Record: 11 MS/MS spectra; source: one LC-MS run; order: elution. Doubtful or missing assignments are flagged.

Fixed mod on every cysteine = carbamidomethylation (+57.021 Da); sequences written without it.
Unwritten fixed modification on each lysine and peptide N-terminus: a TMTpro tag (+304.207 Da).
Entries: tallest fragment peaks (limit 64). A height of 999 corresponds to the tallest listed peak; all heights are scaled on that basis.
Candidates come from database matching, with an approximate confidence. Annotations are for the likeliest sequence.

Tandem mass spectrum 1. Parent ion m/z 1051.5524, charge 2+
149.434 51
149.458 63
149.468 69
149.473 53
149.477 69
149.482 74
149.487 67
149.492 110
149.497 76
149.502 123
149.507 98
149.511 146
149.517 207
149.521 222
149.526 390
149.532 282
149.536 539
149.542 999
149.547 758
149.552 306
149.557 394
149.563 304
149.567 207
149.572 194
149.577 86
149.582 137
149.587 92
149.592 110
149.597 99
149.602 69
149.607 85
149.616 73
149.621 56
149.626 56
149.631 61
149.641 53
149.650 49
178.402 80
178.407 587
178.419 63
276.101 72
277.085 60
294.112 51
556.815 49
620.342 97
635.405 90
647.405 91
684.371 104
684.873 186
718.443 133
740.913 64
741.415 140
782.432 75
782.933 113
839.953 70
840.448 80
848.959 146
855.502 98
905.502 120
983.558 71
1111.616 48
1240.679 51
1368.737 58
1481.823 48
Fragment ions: 276.101 y2-H2O, 277.085 y2-NH3, 294.112 y2, 620.342 b8²⁺, 647.405 b3, 684.371 b9²⁺, 718.443 b4, 740.913 b10²⁺, 782.432 b11-H2O²⁺, 782.933 b11-H2O²⁺ iso1, 839.953 b12-NH3²⁺, 840.448 b12-NH3²⁺ iso1, 855.502 b5, 983.558 b6, 1111.616 b7
Candidate peptides:
* QTIAHQQQQLTNLQM(ox) | probable
Chemical formula: C82[13C]7H149N25[15N]2O29S | Cleavages seen: 9 of 14 | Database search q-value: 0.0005

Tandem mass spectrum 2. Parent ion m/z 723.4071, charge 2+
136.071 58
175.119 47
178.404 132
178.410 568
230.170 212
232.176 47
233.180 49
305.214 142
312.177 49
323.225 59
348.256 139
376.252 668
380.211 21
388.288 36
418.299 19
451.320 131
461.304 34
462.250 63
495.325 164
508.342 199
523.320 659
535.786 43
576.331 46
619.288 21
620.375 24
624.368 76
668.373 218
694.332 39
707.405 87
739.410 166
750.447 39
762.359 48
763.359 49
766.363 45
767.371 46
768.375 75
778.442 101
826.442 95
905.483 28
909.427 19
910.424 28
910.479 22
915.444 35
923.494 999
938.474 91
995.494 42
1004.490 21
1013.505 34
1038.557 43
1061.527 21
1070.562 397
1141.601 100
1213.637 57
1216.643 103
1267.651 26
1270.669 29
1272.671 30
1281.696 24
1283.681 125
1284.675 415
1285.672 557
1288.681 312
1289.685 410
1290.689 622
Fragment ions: 305.214 cleaved tag, 348.256 a1, 376.252 b1, 451.320 y1, 462.250 y6²⁺, 495.325 a2, 508.342 y2, 523.320 b2, 535.786 y7²⁺, 620.375 b3, 668.373 y3, 707.405 b4, 739.410 y4, 750.447 a5, 778.442 b5, 826.442 y5, 905.483 y6-H2O, 910.479 a6, 923.494 y6, 938.474 b6, 995.494 b7, 1070.562 y7
Candidate peptides:
* AFPSACGK | secure
Chemical formula: C52[13C]14H106N12[15N]4O17S | Cleavages seen: 7 of 7 | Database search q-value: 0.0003

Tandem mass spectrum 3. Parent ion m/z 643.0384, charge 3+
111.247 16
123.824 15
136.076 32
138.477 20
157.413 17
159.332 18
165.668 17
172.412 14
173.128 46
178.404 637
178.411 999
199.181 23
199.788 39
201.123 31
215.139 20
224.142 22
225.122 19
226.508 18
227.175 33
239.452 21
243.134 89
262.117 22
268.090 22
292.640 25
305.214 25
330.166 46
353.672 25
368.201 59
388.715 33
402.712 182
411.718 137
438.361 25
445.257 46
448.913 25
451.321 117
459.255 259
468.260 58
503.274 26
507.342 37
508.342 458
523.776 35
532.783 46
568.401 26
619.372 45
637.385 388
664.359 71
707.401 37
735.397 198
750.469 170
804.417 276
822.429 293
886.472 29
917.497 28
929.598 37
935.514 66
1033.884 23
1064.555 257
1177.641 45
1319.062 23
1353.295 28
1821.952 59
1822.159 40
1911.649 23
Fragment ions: 173.128 internal-SL-CO, 199.181 internal-LL-CO, 201.123 internal-SL, 215.139 internal-LE-CO, 225.122 internal-LE-H2O, 227.175 internal-LL, 243.134 internal-LE, 305.214 cleaved tag, 330.166 internal-SLE, 451.321 y1, 508.342 y2, 619.372 y3-H2O, 637.385 y3, 664.359 b5, 707.401 a6, 735.397 b6, 750.469 y4, 804.417 b7-H2O, 822.429 b7, 917.497 b8-H2O, 935.514 b8, 1064.555 b9, 1177.641 b10
Candidate peptides:
* STGGGASLELLEGK | secure
Chemical formula: C71[13C]14H145N17[15N]4O28 | Cleavages seen: 9 of 13 | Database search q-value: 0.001

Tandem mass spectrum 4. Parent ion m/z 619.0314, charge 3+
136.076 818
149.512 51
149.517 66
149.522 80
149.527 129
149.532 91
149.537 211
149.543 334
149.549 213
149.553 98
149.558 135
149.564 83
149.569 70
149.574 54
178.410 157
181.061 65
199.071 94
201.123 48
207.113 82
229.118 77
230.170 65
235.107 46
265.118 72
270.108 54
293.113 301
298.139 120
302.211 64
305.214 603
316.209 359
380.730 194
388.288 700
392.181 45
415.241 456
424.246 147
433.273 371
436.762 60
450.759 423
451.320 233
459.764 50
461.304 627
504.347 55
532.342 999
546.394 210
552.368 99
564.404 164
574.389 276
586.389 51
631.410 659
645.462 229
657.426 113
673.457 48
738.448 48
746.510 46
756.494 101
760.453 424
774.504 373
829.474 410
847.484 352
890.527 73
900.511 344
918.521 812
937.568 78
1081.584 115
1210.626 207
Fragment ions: none
Candidate peptides: unassigned

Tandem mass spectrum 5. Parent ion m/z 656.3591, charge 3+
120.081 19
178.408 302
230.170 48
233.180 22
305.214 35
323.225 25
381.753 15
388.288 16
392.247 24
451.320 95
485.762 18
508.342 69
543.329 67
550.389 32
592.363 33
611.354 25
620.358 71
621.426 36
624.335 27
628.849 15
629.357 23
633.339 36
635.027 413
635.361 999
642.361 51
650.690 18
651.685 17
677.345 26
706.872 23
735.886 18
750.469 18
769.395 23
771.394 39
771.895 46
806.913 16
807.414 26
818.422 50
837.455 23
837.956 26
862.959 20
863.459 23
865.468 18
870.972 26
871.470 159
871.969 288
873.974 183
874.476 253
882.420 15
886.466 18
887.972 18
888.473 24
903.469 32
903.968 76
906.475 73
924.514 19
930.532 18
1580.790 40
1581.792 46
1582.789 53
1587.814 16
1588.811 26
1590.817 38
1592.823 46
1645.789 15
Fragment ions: 305.214 cleaved tag, 392.247 b1, 451.320 y1, 543.329 y7²⁺, 550.389 y2, 592.363 a3, 620.358 b3, 635.027 precursor-CH4SO³⁺, 650.690 precursor-NH3³⁺, 818.422 b5-CH4SO, 882.420 b5
Candidate peptides:
* SLDM(ox)DSIIAEVK, carrying a sodium ion in place of a proton (+21.982 Da) at an undetermined site | outside chance

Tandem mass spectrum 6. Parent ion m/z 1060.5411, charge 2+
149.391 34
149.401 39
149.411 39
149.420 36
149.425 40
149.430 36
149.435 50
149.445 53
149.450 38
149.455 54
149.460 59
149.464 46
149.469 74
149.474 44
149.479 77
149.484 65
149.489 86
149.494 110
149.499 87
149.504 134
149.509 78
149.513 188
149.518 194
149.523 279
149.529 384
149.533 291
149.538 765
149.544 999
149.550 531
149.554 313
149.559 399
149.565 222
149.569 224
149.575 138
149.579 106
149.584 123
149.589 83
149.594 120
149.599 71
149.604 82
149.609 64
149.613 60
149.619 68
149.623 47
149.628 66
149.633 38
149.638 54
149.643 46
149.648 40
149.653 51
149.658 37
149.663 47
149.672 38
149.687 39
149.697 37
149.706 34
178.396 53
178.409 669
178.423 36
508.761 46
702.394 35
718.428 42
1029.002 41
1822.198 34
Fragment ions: 702.394 b3
Candidate peptides:
* M(ox)HIAQDINQDNLQLF | uncertain

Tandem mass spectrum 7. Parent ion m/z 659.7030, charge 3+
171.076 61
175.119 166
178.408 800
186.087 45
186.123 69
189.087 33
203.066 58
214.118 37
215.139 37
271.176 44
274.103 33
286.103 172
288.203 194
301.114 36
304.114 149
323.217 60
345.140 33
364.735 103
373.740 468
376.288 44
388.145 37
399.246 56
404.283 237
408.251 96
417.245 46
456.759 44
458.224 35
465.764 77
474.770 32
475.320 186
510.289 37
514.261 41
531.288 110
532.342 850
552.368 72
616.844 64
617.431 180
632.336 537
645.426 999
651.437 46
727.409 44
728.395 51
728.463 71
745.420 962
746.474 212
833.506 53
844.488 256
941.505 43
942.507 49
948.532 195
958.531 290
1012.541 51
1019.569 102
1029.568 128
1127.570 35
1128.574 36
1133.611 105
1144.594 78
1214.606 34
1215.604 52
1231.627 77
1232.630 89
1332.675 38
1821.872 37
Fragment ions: 171.076 internal-TS-H2O, 175.119 y1, 186.087 internal-AN, 186.123 internal-NV-CO, 189.087 internal-TS, 203.066 internal-SD, 214.118 internal-NV, 215.139 internal-IT, 271.176 y2-NH3, 274.103 internal-SDA, 286.103 internal-TSD-H2O, 288.203 y2, 301.114 internal-DAN, 304.114 internal-TSD, 345.140 internal-TNE, 376.288 a1, 388.145 internal-SDAN, 404.283 b1, 417.245 y3, 458.224 internal-LTNE, 475.320 b2, 514.261 y4-NH3, 531.288 y4, 532.342 b3, 617.431 a4, 632.336 y5, 645.426 b4, 727.409 y6-H2O, 728.395 y6-NH3, 728.463 b5-H2O, 745.420 y6, 746.474 b5, 833.506 b6, 844.488 y7, 941.505 y8-NH3, 942.507 y8-NH3 iso1, 948.532 b7, 958.531 y8, 1012.541 y9-NH3, 1019.569 b8, 1029.568 y9, 1127.570 y10-NH3, 1128.574 y10-NH3 iso1, 1133.611 b9, 1144.594 y10, 1214.606 y11-NH3, 1231.627 y11, 1232.630 y11 iso1, 1332.675 y12
Candidate peptides:
* VAGITSDANVLTNELR | secure
Chemical formula: C78[13C]7H146N22[15N]2O29 | Cleavages seen: 15 of 15 | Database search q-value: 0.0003

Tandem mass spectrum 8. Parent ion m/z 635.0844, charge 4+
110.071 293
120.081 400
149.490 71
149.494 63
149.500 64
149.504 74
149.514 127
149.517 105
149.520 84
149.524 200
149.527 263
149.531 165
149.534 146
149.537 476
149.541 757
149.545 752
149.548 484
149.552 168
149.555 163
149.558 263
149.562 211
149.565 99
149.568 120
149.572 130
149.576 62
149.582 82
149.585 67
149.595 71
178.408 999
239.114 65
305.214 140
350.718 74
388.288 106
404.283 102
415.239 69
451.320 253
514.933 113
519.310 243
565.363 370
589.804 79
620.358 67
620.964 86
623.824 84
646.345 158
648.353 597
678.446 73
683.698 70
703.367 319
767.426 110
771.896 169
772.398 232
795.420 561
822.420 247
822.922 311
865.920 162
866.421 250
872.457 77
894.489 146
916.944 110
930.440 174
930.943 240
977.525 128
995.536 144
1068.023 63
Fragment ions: 110.071 imm. H, 120.081 imm. F, 305.214 cleaved tag, 404.283 b1, 451.320 y1, 514.933 y10³⁺, 519.310 b2, 565.363 y2, 589.804 y7²⁺, 620.358 a3, 623.824 b8²⁺, 646.345 y8²⁺, 648.353 b3, 678.446 y3, 703.367 y9²⁺, 767.426 a4, 771.896 y10²⁺, 772.398 y10²⁺ iso1, 795.420 b4, 822.420 y11²⁺, 822.922 y11²⁺ iso1, 865.920 b12²⁺, 866.421 b12²⁺ iso1, 894.489 b5, 930.440 b13²⁺, 930.943 b13²⁺ iso1, 977.525 b6-H2O, 995.536 b6
Candidate peptides:
* VDEFVTHNLSFDEINK with a sodium ion in place of a proton (+21.982 Da); the site is not settled | probable

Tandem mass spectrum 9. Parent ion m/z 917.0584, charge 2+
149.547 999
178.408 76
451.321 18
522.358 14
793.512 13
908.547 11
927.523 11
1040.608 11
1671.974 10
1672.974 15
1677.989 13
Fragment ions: 451.321 y1, 522.358 y2, 793.512 y5, 908.547 precursor-NH3²⁺, 927.523 b6, 1040.608 b7
Candidate peptides:
* AD(-h2o)LINNLGTIAK | outside chance

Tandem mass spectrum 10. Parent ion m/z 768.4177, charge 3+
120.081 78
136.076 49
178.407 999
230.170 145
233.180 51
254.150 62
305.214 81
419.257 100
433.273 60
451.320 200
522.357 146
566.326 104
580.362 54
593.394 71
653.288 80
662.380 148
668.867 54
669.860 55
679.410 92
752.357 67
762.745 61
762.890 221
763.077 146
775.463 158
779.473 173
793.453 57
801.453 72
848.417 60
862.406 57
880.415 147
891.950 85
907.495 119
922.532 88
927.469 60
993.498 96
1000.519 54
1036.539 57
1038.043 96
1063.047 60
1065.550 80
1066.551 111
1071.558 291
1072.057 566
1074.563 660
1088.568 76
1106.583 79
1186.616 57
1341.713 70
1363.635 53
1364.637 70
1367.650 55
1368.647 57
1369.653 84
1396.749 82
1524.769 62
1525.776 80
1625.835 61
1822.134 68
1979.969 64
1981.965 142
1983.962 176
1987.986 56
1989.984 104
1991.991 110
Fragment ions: 120.081 imm. F, 305.214 cleaved tag, 419.257 b1, 451.320 y1, 522.357 y2, 566.326 b2, 593.394 y3, 662.380 b3-NH3, 679.410 b3, 762.745 precursor-NH3³⁺, 763.077 precursor-NH3³⁺ iso1, 779.473 y4, 793.453 b4, 907.495 b5, 1186.616 y8, 1396.749 y10, 1524.769 b11, 1525.776 b11 iso1
Candidate peptides:
* NFINNPLAQADWAAK, carrying a sodium ion in place of a proton (+21.982 Da) at an undetermined site | probable

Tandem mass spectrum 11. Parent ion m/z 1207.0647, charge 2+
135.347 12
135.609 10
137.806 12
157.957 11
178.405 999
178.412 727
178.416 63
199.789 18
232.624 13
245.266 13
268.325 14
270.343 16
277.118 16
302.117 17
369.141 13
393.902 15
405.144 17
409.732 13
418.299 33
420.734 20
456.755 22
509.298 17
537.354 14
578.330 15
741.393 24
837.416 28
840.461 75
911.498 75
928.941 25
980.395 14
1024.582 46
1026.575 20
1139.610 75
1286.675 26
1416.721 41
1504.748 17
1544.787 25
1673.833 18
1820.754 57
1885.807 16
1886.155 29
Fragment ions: 418.299 b1, 578.330 b2, 741.393 b3, 840.461 b4, 911.498 b5, 980.395 y10-H2O, 1024.582 b6, 1139.610 b7, 1286.675 b8
Candidate peptides:
* LCYVALDFEQEM(ox)ATAASSS | probable
Chemical formula: C97[13C]7H162N22[15N]2O37S2 | Cleavages seen: 8 of 18 | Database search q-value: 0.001

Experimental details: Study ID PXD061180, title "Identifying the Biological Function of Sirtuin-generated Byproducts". Sampled organism(s): Homo sapiens. The sample: strain: HCT116; material: cell lysate; extract: soluble fraction after 48-58 °C heat gradient; multiplexed treatments: water control, O-acetyl-ADP-ribose, ADP-ribose, nicotinamide, NAD, AMP (1 mM each). enzyme=trypsin. Instrument used: Orbitrap Fusion Lumos. Fragmentation used: HCD.